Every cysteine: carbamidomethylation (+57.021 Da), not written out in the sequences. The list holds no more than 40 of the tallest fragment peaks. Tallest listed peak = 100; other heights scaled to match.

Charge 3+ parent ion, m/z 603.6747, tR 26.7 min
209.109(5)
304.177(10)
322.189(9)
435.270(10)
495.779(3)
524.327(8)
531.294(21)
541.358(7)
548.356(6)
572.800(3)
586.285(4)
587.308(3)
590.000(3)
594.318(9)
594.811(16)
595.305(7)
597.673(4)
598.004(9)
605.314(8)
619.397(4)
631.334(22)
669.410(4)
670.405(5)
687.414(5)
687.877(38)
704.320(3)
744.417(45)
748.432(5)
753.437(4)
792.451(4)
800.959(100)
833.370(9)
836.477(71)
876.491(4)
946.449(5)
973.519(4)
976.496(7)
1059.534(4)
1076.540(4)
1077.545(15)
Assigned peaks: y4 541.358, y5 669.410, y8²⁺ 495.779, y9²⁺ 531.294, y11²⁺ 631.334, y12²⁺ 687.877, y13²⁺ 744.417, y14²⁺ 800.959, y15²⁺ 836.477, b3 322.189, b4 435.270, b5 548.356, b6 619.397, b7 748.432, b9 876.491, y4-NH3 524.327, y6-NH3 753.437, y8-NH3 973.519, y10-NH3²⁺ 587.308, y14-NH3²⁺ 792.451, b3-H2O 304.177, prec-H2O³⁺ 597.673, prec-NH3³⁺ 598.004
Peptide: HALLLAEAGYTQPIRR
Match probability: 99%
Other contenders: none close
Chemical formula: C81H133N25O22 | Share of listed intensity explained: 78% | Bonds covered: 11 of 15 | Measured neutral mass: 1808.002 Da

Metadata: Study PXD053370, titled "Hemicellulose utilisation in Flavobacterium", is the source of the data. The sample was taken from Flavobacterium sp. F52. Sample conditions: strain: DSM2064 (UW101); material: whole cells; medium: minimal A medium with xyloglucan. The proteins underwent trypsin digestion. What were the spectra measured on? Orbitrap Fusion.